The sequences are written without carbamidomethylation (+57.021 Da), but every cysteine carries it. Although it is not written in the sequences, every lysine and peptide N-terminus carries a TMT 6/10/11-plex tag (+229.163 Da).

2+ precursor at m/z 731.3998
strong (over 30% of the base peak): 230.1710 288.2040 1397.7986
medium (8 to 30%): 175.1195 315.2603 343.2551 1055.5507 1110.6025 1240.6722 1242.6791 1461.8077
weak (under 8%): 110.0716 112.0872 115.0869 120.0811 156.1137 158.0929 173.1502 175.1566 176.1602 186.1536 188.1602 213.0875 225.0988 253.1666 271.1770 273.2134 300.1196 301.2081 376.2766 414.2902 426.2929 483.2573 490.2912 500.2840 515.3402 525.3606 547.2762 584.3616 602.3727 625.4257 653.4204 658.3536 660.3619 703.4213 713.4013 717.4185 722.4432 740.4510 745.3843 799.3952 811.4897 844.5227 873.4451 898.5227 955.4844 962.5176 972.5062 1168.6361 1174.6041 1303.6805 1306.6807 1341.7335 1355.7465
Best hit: IM[+15.9949]VQSASPDIR
Match probability: 0.99
Modified residues: oxidation on M2
Monoisotopic mass: 1460.7860 Da
Intensity explained: 67%
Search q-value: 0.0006
Source protein: Kinesin-like protein KIF13B (KIF13B, Q9NQT8)
Residues: 1491-1501
Precursor neutral mass: 1460.785 Da
Residues whose order the peaks leave open: A6-S7, P8-D9
Annotated peaks: 175.1195 is y1+; 288.2040 is y2+; 500.2840 is y4+; 658.3536 is y6+; 745.3843 is y7+; 873.4451 is y8+; 972.5062 is y9+; 343.2551 is b1+; 490.2912 is b2+; 717.4185 is b4+; 962.5176 is b7+; 1174.6041 is b9+; 158.0929 is y1-NH3+; 271.1770 is y2-NH3+; 483.2573 is y4-NH3+; 955.4844 is y9-NH3+; 1055.5507 is y10-CH4SO+; 426.2929 is b2-CH4SO+; 525.3606 is b3-CH4SO+; 653.4204 is b4-CH4SO+; 740.4510 is b5-CH4SO+; 811.4897 is b6-CH4SO+; 898.5227 is b7-CH4SO+; 1110.6025 is b9-CH4SO+; 315.2603 is a1+; 213.0875 is PD internal; 300.1196 is SPD internal; 112.0872 is imm R-NH3; 230.1710 is whole tag

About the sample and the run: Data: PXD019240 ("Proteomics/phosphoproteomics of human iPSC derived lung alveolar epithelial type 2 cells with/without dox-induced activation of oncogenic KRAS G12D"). Organism of origin: Homo sapiens. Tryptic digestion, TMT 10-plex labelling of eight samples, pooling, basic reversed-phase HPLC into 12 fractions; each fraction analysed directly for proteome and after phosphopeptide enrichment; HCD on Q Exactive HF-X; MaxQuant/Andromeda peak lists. Experimental condition: strain: iPSC line with NKX2-1 GFP and SFTPC tdTomato reporters; material: iPSC-derived alveolar epithelial type 2 cells; genotype: doxycycline-inducible KRAS G12D in AAVS1; extract: whole proteome; tmt mix: doxycycline vs vehicle. The peptides come from proteins digested with trypsin. Acquired on Q Exactive HF-X. Multiply charged fragments may be listed at their singly charged m/z, since the data were charge-deconvoluted.